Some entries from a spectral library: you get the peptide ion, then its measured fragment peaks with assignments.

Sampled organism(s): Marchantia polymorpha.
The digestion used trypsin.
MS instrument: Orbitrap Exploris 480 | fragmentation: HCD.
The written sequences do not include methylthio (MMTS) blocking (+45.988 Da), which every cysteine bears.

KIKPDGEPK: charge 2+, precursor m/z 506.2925
m=129.102 i=100 = y1-H2O
m=176.355 i=11
m=197.165 i=14
m=226.181 i=14
m=233.458 i=11
m=244.165 i=35 = y2
m=385.704 i=20 = y7^2+
m=399.151 i=24 = internal-PDGE
m=519.654 i=11
m=527.245 i=14 = y5-H2O
m=642.307 i=62 = y6
m=770.406 i=45 = y7
m=883.498 i=19 = y8
m=993.239 i=14
m=1018.553 i=13
Confidence: 99%

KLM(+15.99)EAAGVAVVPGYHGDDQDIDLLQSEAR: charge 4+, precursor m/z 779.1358
m=120.081 i=10
m=136.075 i=3 = imm(Y)
m=158.092 i=4 = y1-NH3
m=171.113 i=3
m=175.119 i=13 = y1
m=192.066 i=3
m=209.092 i=7
m=232.140 i=100
m=246.156 i=7 = y2
m=247.057 i=4
m=280.129 i=5
m=376.098 i=4
m=404.188 i=33
m=408.717 i=5 = b8^2+
m=444.236 i=7 = b9^2+
m=462.230 i=12 = y4
m=493.185 i=3
m=498.741 i=5
m=507.745 i=4
m=533.231 i=9
m=548.147 i=6
m=572.277 i=4 = b5-NH3
m=573.261 i=3 = y5-NH3
m=581.281 i=4
m=590.288 i=21 = y5
m=607.239 i=4
m=622.195 i=4
m=660.337 i=3 = b6
m=681.291 i=4
m=682.278 i=3
m=699.303 i=8
m=703.372 i=16 = y6
m=717.359 i=9 = b7
m=719.249 i=9
m=722.362 i=4
m=742.272 i=4
m=744.245 i=3
m=745.227 i=3
m=747.359 i=6
m=761.269 i=34
m=762.254 i=30
m=816.433 i=16 = b8
m=856.393 i=4 = y15^2+
m=887.464 i=22 = b9
m=931.483 i=14 = y8
m=985.360 i=9
m=986.532 i=14 = b10
m=1004.495 i=3
m=1005.956 i=3 = y18-H2O^2+
m=1014.489 i=5
m=1014.965 i=28 = y18^2+
m=1032.497 i=5
m=1035.470 i=4
m=1044.559 i=3 = y9
m=1064.500 i=3 = y19^2+
m=1085.601 i=6 = b11
m=1149.537 i=6 = b22^2+
m=1179.561 i=10
m=1213.472 i=11
m=1250.644 i=3
m=1278.629 i=7
m=1287.651 i=3 = y11
m=1349.661 i=5
m=1574.718 i=4 = y14
Confidence: 99%